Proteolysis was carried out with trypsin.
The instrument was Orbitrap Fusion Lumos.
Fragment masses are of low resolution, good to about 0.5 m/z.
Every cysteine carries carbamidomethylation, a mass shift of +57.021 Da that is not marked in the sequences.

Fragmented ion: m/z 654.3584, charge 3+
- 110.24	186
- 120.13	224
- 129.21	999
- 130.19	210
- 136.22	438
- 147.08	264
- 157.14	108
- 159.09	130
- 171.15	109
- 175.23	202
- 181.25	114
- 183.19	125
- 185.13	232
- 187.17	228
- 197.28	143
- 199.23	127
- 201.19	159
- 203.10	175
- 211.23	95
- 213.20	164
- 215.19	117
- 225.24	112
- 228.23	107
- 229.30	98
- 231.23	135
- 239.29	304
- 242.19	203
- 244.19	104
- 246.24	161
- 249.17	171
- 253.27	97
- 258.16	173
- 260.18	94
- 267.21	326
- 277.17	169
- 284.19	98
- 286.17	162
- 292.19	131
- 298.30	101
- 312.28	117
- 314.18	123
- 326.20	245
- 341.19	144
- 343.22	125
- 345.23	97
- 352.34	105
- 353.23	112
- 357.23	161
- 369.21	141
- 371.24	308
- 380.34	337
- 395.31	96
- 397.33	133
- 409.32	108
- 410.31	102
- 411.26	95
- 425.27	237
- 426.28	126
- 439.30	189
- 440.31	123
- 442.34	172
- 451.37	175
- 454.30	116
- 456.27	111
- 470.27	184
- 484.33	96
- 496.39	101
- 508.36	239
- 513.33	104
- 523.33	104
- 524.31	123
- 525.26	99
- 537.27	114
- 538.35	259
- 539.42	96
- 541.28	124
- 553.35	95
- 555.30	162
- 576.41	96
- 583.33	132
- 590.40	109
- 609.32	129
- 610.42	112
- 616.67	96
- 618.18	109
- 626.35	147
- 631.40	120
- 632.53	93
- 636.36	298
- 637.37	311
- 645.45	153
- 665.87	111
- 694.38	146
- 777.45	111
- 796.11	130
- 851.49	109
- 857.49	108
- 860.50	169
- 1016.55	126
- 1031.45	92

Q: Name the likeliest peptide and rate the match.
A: LKEFLKDETYSVYVVK (confidence 99%)

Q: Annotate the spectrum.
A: immonium F = 120.13, y1-H2O = 129.21, immonium Y = 136.22, y1 = 147.08, b2 = 242.19, y2 = 246.24, a3 = 343.22, y3 = 345.23, b3-H2O = 353.23, b3 = 371.24, b6++ = 380.34, y4 = 508.36, b5 = 631.40, y11++ = 665.87, y6 = 694.38, y13++ = 796.11, y7 = 857.49, y14++ = 860.50

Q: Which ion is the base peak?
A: m/z 129.21 represents y1-H2O, namely the last residue (K), charge 1+ after loss of water.

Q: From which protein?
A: Putative GCN5-related N-acetyltransferase (SPN3US_0104, G5DEJ7), residues 31 to 46.

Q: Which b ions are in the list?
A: b2, b3, b5 and b6.

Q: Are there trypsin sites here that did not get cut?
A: 2 left uncut: after K2 and K6.